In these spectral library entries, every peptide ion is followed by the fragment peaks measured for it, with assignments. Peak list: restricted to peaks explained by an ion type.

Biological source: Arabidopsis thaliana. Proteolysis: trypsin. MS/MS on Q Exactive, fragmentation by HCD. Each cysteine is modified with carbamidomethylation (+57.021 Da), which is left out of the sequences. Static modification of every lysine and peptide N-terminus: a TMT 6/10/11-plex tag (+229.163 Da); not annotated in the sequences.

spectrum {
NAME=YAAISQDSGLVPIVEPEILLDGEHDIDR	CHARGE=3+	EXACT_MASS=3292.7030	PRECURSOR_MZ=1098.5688
ProductMz	int	assignment
175.118	28	y1
310.210	31	int(LVP)
331.121	20	int(SQD)
340.184	35	int(PEI)
393.230	24	b1
403.230	22	y3
439.257	29	int(PIVE)
464.273	24	b2
535.306	95	b3
648.389	100	b4
655.316	24	y5
735.428	48	b5
841.369	96	y7
978.508	33	b7
979.499	33	b7 13C
1122.548	85	b9
1123.567	96	b9 13C
1235.646	61	b10
1334.728	23	b11
1521.733	31	y13
}
Match probability: 99%

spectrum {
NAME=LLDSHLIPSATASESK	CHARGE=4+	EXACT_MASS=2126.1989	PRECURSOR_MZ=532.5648
ProductMz	int	assignment
110.073	92	immonium H
167.084	8	int(PS-H2O)
185.095	12	int(PS)
189.091	7	int(SE-CO)
199.074	12	int(SE-H2O)
217.085	12	int(SE)
230.173	32	cleaved tag
238.123	12	int(PSA-H2O)
256.133	8	int(PSA)
376.281	45	y1
389.235	14	b5-H2O++
398.238	94	b5++
445.304	7	y2-H2O
454.780	94	b6++
463.316	100	y2
511.324	45	b7++
571.373	22	b3
574.356	13	y3-H2O
592.362	15	y3
594.363	12	b9-H2O++
603.377	8	b9++
658.404	25	b4
661.388	12	y4-H2O
679.389	31	y4
680.405	10	b11-H2O++
750.425	9	y5
795.470	32	b5
908.559	33	b6
1021.635	35	b7
1022.654	15	b7 13C
}
Match probability: 99%